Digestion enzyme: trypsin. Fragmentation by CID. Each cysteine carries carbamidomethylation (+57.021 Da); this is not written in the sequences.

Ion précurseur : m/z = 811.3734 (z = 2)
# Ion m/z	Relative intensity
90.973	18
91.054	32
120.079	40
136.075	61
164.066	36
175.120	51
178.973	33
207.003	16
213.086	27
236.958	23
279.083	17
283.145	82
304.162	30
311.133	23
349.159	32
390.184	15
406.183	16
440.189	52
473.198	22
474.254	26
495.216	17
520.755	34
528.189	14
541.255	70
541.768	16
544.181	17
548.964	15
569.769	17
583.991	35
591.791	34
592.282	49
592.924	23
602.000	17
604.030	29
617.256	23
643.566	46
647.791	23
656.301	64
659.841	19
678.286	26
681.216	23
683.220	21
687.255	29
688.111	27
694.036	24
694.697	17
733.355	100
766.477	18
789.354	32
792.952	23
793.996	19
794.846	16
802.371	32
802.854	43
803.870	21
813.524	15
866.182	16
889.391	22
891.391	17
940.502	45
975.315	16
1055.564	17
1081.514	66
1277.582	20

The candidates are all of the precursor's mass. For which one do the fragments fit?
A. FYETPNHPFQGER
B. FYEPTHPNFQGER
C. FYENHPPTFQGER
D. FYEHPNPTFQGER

FYETPNHPFQGER, option A. Ion matches (b and y): 10 for A, 6 for B, 6 for C and 6 for D.

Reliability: firm
Fragment ions:
120.079,imm F
136.075,imm Y
175.120,y1
283.145,a2
304.162,y2
311.133,b2
349.159,PNH internal
440.189,b3
541.255,y9 2+
591.791,y10 2+
647.791,y11-NH3 2+
656.301,y11 2+
733.355,y6
802.371,p-H2O 2+
802.854,p-NH3 2+
889.391,b7
1081.514,y9